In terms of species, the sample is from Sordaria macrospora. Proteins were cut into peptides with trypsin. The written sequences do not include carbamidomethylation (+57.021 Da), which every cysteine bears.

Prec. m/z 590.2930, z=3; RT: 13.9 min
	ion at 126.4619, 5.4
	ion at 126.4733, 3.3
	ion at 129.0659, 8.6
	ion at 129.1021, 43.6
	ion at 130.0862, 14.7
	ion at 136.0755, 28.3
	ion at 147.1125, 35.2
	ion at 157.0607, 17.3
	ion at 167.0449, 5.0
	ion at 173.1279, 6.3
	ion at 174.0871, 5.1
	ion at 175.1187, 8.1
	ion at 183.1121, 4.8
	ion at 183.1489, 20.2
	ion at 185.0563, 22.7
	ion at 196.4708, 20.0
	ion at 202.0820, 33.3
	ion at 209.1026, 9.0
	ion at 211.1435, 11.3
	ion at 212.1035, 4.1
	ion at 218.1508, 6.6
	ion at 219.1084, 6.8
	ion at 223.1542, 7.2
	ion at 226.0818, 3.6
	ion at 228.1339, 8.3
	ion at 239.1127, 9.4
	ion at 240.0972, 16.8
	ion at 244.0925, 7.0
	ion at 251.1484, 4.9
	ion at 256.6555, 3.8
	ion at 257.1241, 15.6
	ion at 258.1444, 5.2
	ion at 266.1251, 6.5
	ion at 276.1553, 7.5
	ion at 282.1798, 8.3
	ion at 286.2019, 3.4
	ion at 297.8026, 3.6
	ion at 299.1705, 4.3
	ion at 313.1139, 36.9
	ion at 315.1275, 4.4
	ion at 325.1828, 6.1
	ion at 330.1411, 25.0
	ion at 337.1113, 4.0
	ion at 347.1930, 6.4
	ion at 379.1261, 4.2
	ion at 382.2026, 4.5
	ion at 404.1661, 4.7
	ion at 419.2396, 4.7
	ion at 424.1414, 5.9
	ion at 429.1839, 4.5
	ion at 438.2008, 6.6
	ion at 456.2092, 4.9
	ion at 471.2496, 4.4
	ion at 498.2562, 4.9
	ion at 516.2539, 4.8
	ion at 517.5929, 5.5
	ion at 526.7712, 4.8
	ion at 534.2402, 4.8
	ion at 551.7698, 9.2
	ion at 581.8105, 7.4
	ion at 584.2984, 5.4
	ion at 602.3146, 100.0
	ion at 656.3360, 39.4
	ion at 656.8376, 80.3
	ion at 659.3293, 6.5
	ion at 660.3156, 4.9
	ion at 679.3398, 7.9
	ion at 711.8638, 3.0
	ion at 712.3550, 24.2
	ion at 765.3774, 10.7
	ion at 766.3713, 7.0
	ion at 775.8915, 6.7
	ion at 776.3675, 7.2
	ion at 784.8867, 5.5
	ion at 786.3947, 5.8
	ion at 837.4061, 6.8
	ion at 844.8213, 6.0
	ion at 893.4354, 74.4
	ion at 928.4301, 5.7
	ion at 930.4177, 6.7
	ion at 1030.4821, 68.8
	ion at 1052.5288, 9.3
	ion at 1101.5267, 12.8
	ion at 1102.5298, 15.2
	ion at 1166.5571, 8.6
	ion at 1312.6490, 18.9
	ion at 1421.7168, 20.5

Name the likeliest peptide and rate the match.
SNQQPIAHGAYPGTAEK
Conf.: 0.99

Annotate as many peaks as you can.
129.0659 is internal-GA; 129.1021 is y1-H2O; 130.0862 is y1-NH3; 136.0755 is imm. Y; 147.1125 is y1; 174.0871 is a2; 183.1489 is internal-PI-CO; 185.0563 is b2-NH3; 202.0820 is b2; 209.1026 is internal-AH; 211.1435 is internal-PI; 257.1241 is internal-QQ; 258.1444 is y2-H2O; 266.1251 is internal-AHG; 276.1553 is y2; 282.1798 is internal-PIA; 313.1139 is b3-NH3; 330.1411 is b3; 347.1930 is y3; 419.2396 is internal-PIAH; 456.2092 is internal-PGTAE; 602.3146 is y6; 656.3360 is y13(2+); 765.3774 is y7; 893.4354 is y9; 1101.5267 is y11; 1102.5298 is y11 13C; 1421.7168 is y14-H2O

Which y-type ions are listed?
y1, y2, y3, y6, y7, y9, y11 and y13.

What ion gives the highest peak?
Identity of m/z 602.3146: y6 - the last 6 residues (PGTAEK), charge 1+.